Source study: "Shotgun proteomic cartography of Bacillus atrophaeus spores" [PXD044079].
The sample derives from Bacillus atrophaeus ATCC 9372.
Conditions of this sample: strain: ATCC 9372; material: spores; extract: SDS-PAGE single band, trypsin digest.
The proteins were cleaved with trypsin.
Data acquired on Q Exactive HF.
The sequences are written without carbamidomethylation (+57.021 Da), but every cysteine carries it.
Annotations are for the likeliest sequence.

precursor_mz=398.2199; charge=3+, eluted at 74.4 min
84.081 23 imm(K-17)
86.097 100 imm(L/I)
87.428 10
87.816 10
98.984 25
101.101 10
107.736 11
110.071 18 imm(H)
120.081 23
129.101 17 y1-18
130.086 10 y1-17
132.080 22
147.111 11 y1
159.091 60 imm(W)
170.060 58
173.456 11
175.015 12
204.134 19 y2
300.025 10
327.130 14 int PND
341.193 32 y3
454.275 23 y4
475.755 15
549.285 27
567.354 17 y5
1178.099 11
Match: WPNDLLIHGK
Estimated confidence: secure
Molecular formula: C56H85N15O14
Calculated mass: 1191.6400 Da
Explained intensity: 57%
Bonds covered: 5 of 9
Protein match: Bifunctional ligase/repressor BirA (birA, A0ABN3Z9T0)
Protein positions: 179-188
Measured neutral mass: 1191.638 Da
Residues whose order the peaks leave open: W1-L5